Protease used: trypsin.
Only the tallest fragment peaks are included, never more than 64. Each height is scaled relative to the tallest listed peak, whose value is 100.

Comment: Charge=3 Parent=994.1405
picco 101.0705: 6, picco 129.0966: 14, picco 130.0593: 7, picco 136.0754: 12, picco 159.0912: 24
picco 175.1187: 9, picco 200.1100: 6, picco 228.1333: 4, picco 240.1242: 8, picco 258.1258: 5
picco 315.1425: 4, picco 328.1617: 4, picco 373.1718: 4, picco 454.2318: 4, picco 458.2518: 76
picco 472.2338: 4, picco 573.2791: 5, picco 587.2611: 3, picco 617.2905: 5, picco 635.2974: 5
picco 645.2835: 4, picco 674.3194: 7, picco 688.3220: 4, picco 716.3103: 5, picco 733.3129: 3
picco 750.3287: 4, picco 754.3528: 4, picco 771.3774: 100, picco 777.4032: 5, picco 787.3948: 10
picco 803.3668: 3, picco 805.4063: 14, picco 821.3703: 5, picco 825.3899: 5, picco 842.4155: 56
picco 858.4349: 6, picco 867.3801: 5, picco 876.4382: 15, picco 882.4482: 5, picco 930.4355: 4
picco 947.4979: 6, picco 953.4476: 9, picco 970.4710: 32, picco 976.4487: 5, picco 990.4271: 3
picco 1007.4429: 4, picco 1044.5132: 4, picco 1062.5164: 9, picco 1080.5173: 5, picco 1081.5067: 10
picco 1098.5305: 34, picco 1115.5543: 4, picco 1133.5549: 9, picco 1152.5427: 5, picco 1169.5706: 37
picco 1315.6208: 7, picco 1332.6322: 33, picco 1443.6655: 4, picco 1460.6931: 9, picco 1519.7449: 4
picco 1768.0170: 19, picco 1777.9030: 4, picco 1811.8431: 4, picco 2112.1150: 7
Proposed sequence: EKDVYGIAWASNWQYAQQAPTDPWR [secure, 99%]
PTMs: none; Elemental formula: C137H190N36O40; Mass error: +1.9 ppm; Share of listed intensity explained: 81%; Bonds covered: 18 of 24; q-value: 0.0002; Measured neutral mass: 2979.400 Da; Specificity: one end was not made by the enzyme; Stretches of unproven order: E1-D3, G6-I7, S11-W13, P23-W24
Labelled peaks: 175.12 -> y1 +R; 458.25 -> y3 +PW; 573.28 -> y4 +D; 674.32 -> y5 +T; 771.38 -> y6 +P; 842.42 -> y7 +A; 970.47 -> y8 +Q; 1098.53 -> y9 +Q; 1169.57 -> y10 +A; 1332.63 -> y11 +Y; 1460.69 -> y12 +Q; 373.17 -> b3 +EKD; 472.23 -> b4 +V; 635.30 -> b5 +Y; 805.41 -> b7 +GI; 876.44 -> b8 +A; 1062.52 -> b9 +W; 1133.55 -> b10 +A; 1811.84 -> b15; 754.35 -> y6-NH3; 825.39 -> y7-NH3; 953.45 -> y8-NH3; 1080.52 -> y9-H2O; 1081.51 -> y9-NH3; 1152.54 -> y10-NH3; 1315.62 -> y11-NH3; 1443.67 -> y12-NH3; 454.23 -> b4-H2O; 617.29 -> b5-H2O; 787.39 -> b7-H2O; 858.43 -> b8-H2O; 1044.51 -> b9-H2O; 1115.55 -> b10-H2O; 258.13 -> internal AW; 315.14 -> internal WQ; 328.16 -> internal AQQ; 101.07 -> immonium Q; 136.08 -> immonium Y; 159.09 -> immonium W